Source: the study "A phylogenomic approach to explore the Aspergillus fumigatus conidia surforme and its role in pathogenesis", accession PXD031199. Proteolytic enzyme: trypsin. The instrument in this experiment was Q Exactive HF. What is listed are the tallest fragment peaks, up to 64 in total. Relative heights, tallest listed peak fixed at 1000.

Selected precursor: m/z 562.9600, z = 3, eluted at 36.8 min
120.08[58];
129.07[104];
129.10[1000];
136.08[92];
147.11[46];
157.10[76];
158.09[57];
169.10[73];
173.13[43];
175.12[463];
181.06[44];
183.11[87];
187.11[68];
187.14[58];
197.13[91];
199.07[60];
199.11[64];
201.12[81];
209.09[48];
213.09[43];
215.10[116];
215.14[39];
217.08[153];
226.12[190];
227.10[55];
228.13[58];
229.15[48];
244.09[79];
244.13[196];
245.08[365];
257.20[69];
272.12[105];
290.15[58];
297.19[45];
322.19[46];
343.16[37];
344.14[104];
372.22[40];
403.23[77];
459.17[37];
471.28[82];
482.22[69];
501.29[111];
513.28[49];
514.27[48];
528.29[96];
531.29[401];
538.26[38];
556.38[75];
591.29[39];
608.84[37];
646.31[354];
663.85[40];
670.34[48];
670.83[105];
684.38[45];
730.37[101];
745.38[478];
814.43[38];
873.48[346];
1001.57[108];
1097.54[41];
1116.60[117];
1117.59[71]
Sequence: AGVDEVDKKVDQLDR, probability 99%
PTMs: none
Elemental formula: C70H119N21O27
Explained intensity: 72%
Bonds covered: 12 of 14
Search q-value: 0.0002
Neutral mass: 1685.858 Da
Peak identities:
y1: 175.12
y2: 290.15
y3: 403.23
y4: 531.29
y5: 646.31
y6: 745.38
y7: 873.48
y8: 1001.57
y8^2: 501.29
y9: 1116.60
y12^2: 730.37
b2: 129.07
b3: 228.13
b4: 343.16
y1-NH3: 158.09
y4-H2O: 513.28
y4-NH3: 514.27
y11-H2O^2: 663.85
GV-CO internal: 129.10
GV internal: 157.10
VD-CO internal: 187.11
VD internal: 215.10
DE-CO internal: 217.08
DQ internal: 244.09
DK internal: 244.13
DE internal: 245.08
KK internal: 257.20
GVD internal: 272.12
VDE internal: 344.14
DKK internal: 372.22
DEVD internal: 459.17